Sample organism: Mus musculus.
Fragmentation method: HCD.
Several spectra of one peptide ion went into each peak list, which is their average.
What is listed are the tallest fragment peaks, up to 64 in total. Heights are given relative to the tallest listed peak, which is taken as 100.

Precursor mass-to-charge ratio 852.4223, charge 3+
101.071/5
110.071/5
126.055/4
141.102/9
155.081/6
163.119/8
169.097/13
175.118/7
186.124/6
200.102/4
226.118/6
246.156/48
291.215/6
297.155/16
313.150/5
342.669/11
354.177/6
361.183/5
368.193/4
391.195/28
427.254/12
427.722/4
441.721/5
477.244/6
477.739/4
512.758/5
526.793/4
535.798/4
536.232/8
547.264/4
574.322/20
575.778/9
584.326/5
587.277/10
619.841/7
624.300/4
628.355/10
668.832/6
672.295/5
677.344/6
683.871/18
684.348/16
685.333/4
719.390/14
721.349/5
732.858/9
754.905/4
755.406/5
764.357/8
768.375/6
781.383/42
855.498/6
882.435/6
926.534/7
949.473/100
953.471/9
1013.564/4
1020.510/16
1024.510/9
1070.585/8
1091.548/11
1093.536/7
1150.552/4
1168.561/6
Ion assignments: 101.071 imm Q, 141.102 internal PA-CO, 155.081 internal GP, 169.097 internal PA, 175.118 y(1), 200.102 internal AQ, 226.118 internal GPA, 246.156 y(2), 297.155 internal PAQ, 313.150 internal ASGP, 342.669 y(6)++, 354.177 internal GPAQ, 361.183 y(3), 368.193 internal PAQA, 391.195 y(7)++, 427.254 b(3)-H3PO4, 441.721 b(6)++, 477.244 b(7)++, 477.739 b(7)++ 13C, 512.758 b(8)++, 535.798 b(10)-H3PO4++, 536.232 internal PPPED, 547.264 b(9)-H2O++, 574.322 b(4)-H3PO4, 575.778 b(10)-H2O++, 584.326 b(11)-H3PO4++, 587.277 y(5), 619.841 b(12)-H3PO4++, 624.300 b(11)-H2O++, 668.832 b(12)++, 672.295 b(4), 683.871 b(13)-H3PO4++, 719.390 b(14)-H3PO4++, 732.858 b(13)++, 754.905 b(15)-H3PO4++, 755.406 b(15)-H3PO4++ 13C, 764.357 y(7)-NH3, 768.375 b(14)++, 781.383 y(7), 855.498 b(7)-H3PO4, 882.435 b(6), 926.534 b(8)-H3PO4, 949.473 y(9), 953.471 b(7), 1013.564 b(9)-H3PO4, 1020.510 y(10), 1024.510 b(8), 1070.585 b(10)-H3PO4, 1091.548 y(11), 1093.536 b(9)-H2O, 1150.552 b(10)-H2O, 1168.561 b(10)
Sequence: (+144.10)-RGS(+79.97)FPLAASGPAQAAPAPPPEDAR [99%]
Formula: C106[13C]3H172N32[15N]O36P
Bond coverage: 15 of 23
Taxon: Mus musculus